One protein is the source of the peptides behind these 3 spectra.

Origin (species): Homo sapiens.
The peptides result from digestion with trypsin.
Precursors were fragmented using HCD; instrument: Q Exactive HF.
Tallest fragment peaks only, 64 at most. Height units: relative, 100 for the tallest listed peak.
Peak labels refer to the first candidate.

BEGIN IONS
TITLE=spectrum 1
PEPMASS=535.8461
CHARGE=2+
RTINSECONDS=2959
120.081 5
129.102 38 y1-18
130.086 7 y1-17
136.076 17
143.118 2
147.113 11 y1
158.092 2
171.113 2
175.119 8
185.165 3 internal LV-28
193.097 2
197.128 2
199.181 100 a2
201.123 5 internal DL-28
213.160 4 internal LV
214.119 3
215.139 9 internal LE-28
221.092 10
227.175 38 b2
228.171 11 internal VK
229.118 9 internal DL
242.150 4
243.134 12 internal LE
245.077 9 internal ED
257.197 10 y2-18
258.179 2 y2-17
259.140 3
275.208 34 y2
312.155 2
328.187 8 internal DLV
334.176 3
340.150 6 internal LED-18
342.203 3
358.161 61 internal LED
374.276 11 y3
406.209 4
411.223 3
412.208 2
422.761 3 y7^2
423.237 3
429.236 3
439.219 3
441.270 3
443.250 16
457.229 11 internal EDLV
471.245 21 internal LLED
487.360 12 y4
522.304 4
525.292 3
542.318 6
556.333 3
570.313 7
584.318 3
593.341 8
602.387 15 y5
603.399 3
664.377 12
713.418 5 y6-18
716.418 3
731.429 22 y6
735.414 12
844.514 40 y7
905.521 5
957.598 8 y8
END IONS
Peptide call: LLLEDLVKK
ID confidence: 99%

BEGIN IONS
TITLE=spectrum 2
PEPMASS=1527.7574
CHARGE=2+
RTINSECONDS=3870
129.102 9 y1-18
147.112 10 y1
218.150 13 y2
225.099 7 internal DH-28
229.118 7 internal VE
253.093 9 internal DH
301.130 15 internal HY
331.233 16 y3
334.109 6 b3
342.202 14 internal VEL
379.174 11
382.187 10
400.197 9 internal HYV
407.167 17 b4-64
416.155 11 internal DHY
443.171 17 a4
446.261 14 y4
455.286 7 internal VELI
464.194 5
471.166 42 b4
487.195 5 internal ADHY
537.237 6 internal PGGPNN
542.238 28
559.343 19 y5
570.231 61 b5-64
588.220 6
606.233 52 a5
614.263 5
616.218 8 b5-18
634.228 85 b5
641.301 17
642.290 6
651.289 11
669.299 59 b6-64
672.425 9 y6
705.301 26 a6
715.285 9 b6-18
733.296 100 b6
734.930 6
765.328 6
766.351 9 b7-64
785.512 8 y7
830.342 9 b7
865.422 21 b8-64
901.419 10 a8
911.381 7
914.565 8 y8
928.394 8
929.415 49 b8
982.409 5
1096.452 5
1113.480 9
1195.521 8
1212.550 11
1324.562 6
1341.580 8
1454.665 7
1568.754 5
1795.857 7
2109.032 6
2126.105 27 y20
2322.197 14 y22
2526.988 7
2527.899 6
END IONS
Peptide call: M(+15.99)ADHYVPVPGGPNNNNYANVELILDIAK
ID confidence: 99%

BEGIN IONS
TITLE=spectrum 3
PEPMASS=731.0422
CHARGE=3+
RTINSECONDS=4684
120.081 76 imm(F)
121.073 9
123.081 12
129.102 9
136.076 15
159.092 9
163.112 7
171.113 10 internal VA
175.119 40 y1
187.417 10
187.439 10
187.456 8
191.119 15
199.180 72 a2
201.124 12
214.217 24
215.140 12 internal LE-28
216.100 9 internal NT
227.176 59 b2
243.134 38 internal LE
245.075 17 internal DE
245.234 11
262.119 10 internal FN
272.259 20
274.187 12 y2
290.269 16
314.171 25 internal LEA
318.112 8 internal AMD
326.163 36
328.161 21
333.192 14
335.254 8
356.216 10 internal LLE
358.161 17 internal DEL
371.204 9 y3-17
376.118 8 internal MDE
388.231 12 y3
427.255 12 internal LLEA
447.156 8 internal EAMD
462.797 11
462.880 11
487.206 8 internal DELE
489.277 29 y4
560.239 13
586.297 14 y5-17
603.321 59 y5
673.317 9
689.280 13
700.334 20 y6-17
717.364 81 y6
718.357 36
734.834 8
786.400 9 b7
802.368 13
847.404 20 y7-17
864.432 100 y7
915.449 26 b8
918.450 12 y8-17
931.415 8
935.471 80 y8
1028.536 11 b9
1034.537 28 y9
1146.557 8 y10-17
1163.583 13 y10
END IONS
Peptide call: LLLEAMDELEVAFNNTNVR
ID confidence: 99%

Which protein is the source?
Acetyl-CoA carboxylase 1 (ACACA, Q13085).